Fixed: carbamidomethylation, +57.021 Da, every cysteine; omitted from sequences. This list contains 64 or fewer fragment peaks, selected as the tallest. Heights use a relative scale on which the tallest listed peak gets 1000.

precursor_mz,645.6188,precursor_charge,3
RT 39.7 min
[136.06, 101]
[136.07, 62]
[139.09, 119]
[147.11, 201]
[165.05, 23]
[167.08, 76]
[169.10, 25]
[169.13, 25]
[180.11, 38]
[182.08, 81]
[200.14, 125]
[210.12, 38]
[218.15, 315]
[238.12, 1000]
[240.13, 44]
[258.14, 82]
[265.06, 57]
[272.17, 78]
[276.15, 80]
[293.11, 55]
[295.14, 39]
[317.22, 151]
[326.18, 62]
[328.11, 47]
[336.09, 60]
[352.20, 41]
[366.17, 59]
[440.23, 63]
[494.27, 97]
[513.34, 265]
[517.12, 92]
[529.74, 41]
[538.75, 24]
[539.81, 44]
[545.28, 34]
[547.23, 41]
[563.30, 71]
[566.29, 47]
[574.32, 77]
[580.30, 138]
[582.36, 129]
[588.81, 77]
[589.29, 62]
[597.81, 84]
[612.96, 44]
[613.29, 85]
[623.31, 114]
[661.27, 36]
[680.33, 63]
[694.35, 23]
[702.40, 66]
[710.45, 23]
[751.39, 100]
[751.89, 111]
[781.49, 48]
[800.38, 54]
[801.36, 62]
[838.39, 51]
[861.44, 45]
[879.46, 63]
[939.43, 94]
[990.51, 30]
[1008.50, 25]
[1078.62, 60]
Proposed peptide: S[+79.9663]PAGAKS[+79.9663]PAEAKS[+79.9663]PVVAK
Assignment confidence: 0.95
Modified residues: phosphorylation on S1, phosphorylation on S7 and phosphorylation on S13
Monoisotopic mass: 1933.8353 Da
Precursor mass error: -0.4 ppm
Matched intensity: 64%
Bond coverage: 10 of 17
Protein match: Neurofilament heavy polypeptide (Nefh, P16884)
Position in protein: 696-713
Protein's organism: Rattus norvegicus
Stretches of unproven order: S1-P2, G4-S7, P8-A9, A11-K12, P14-V15
Assigned peaks: 147.11 is y1 | 167.08 is b2-H3PO4 | 169.10 is internal PA | 200.14 is y2-H2O | 218.15 is y2 | 238.12 is b3-H3PO4 | 265.06 is b2 | 295.14 is b4-H3PO4 | 317.22 is y3 | 336.09 is b3 | 366.17 is b5-H3PO4 | 440.23 is y8^2+ | 494.27 is b6-H3PO4 | 513.34 is y5 | 539.81 is y11-H3PO4^2+ | 582.36 is y6-H3PO4 | 588.81 is y11^2+ | 612.96 is prec-H3PO4^3+ | 613.29 is prec-H3PO4^3+ isotope | 623.31 is y12-H3PO4^2+ | 661.27 is b7-H3PO4 | 680.33 is y6 | 710.45 is y7-H3PO4 | 751.39 is y15-H3PO4^2+ | 751.89 is y15-H3PO4^2+ isotope | 781.49 is y8-H3PO4 | 800.38 is y15^2+ | 879.46 is y8 | 1008.50 is y9 | 1078.62 is y11-H3PO4

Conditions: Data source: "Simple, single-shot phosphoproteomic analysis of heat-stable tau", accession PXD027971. Species in the dataset: Macaca mulatta and Rattus norvegicus. Proteolysis was carried out with trypsin. Tandem mass spectra were obtained on Q Exactive.